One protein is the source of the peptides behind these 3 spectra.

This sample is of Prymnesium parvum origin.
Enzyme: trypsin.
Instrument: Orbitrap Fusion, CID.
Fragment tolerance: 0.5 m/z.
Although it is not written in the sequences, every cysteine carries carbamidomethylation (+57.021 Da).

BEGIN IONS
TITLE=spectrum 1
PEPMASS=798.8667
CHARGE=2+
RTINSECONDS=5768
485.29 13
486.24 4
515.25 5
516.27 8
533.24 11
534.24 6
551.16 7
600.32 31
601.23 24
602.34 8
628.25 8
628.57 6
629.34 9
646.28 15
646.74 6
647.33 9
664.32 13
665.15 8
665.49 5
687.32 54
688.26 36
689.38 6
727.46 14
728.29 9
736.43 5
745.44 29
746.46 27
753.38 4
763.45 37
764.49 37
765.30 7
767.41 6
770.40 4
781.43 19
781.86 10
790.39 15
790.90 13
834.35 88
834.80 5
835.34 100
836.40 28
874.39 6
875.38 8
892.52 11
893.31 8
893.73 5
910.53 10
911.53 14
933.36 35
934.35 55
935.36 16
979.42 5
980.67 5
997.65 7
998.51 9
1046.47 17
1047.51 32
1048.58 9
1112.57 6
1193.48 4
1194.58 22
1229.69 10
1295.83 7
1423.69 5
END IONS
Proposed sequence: ASGSTFLVFSDYM[Oxidation]R
Certainty: 99%
Next best: none found
Fragment assignments:
y3	485.29
y4	600.32
y5	687.32
y6	834.35
y7	933.36
y8	1046.47
y9	1193.48
b6	551.16
b7	664.32
b8	763.45
b9	910.53
b10	997.65
b11	1112.57
b6-H2O	533.24
b7-H2O	646.28
b8-H2O	745.44
b9-H2O	892.52
b10-H2O	979.42
y3 M+1	486.24

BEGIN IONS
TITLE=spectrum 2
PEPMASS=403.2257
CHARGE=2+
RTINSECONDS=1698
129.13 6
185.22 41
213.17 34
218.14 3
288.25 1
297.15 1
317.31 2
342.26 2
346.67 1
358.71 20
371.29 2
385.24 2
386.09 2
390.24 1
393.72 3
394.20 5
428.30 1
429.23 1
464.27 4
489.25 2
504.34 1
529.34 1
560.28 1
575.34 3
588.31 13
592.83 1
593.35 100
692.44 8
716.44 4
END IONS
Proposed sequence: LVEM[Oxidation]VKA
Certainty: 99%
Next best: none found
Fragment assignments:
y2	218.14
y4	464.27
y5	593.35
y6	692.44
b2	213.17
b4	489.25
b5	588.31
b6	716.44
b6++	358.71
y5-H2O	575.34
a2	185.22
p-H2O++	394.20

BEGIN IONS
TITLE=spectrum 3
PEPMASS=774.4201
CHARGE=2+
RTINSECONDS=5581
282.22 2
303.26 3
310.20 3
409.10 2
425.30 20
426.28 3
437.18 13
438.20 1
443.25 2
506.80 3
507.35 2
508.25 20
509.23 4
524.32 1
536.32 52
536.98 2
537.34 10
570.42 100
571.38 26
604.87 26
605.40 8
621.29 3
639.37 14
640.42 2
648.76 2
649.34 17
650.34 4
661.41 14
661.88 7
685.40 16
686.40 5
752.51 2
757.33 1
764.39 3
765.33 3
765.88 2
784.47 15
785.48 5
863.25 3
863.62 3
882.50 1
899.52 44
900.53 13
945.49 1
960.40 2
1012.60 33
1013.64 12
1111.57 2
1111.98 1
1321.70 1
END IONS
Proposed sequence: [Gln->pyro-Glu]-QDLPVIDVDPAVKR
Certainty: 99%
Next best: none found
Fragment assignments:
y2	303.26
y5	570.42
y6	685.40
y7	784.47
y8	899.52
y9	1012.60
y9++	506.80
y11++	604.87
y12++	661.41
b4	437.18
b5	536.32
b6	649.34
b7	764.39
b8	863.62
y8-NH3	882.50
a4	409.10
a5	508.25
a6	621.29
b4 M+1	438.20
y5 M+1	571.38
b6 M+1	650.34
y6 M+1	686.40
y7 M+1	785.48
y8 M+1	900.53
y9 M+1	1013.64

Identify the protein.
Transketolase (AB1Y20_001619, A0AB34K965).

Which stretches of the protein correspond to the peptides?
ASGSTFLVFSDYMR (469-482), QDLPVIDVDPAVKR (561-574), LVEMVKA (691-697).

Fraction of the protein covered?
Together they cover 35 out of 697 residues (5%).